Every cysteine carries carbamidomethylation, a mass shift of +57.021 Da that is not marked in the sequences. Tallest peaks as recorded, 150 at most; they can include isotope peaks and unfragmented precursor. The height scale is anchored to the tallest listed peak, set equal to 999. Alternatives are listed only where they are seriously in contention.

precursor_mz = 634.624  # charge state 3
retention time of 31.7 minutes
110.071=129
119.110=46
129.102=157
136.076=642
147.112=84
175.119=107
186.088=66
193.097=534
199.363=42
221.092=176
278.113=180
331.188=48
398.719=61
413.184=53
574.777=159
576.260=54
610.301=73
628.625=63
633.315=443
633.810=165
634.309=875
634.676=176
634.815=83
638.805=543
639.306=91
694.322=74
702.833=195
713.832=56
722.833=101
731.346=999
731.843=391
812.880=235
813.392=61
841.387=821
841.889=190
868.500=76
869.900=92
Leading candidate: GYGYGQGAGTLNMDRGER
Probability: 90%
Mods: none | Monoisotopic mass: 1900.8486 Da | Matched intensity: 68% | Bond coverage: 8 of 17 | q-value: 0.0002
Fragment annotation: immonium Y = 136.076, y1 = 175.119, int GQ = 186.088, a2 = 193.097, b2 = 221.092, b3 = 278.113, y10²⁺ = 574.777, y11²⁺ = 610.301, p-H2O³⁺ = 628.625, y12²⁺ = 638.805, y12²⁺+i = 639.306, y13-NH3²⁺ = 694.322, y13²⁺ = 702.833, y14-NH3²⁺ = 722.833, y14²⁺ = 731.346, y14²⁺+i = 731.843, y15²⁺ = 812.880, y16²⁺ = 841.387, y16²⁺+i = 841.889

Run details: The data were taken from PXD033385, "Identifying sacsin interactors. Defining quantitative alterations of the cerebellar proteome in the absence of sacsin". Species in the dataset: Homo sapiens and Mus musculus. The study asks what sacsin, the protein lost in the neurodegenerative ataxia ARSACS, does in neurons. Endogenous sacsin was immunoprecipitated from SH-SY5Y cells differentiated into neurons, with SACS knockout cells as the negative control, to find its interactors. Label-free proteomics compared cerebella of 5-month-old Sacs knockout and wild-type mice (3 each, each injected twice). Conditions of this sample: strain: C57BL/6; material: cerebellum; genotype: Sacs knockout; extract: whole tissue lysate (8 M urea); method: Orbitrap Exploris 480. The protease here was trypsin. Frag. method: HCD.